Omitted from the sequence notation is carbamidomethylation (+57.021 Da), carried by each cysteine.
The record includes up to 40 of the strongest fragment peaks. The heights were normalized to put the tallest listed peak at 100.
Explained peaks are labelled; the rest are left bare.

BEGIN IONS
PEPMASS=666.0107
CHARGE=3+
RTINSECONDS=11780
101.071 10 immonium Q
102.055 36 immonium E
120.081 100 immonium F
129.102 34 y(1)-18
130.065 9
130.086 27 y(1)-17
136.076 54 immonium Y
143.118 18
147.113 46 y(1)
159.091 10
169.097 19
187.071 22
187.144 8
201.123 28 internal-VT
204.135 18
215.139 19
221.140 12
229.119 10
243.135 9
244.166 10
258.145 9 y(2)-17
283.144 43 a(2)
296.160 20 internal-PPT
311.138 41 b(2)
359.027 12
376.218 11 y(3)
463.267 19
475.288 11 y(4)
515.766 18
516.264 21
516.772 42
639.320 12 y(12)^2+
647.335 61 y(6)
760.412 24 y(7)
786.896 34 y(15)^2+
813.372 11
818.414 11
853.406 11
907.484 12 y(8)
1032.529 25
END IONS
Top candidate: FYLPPTPGSEFIGDVTQK
Conf.: very high
Close rivals: nothing close
Matched intensity: 65%
Cleavages seen: 9 of 17
Protein's organism: Homo sapiens
Precursor neutral mass: 1995.010 Da
Residues whose order the peaks leave open: F1-Y2, P4-T6, P7-E10, G13-D14, T16-Q17

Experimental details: The sample analysed here came from Homo sapiens. Sample conditions: material: colorectal tissue, microdissected cells (FFPE); clinical group: cancer. Cleavage enzyme: trypsin. Dissociation method: HCD.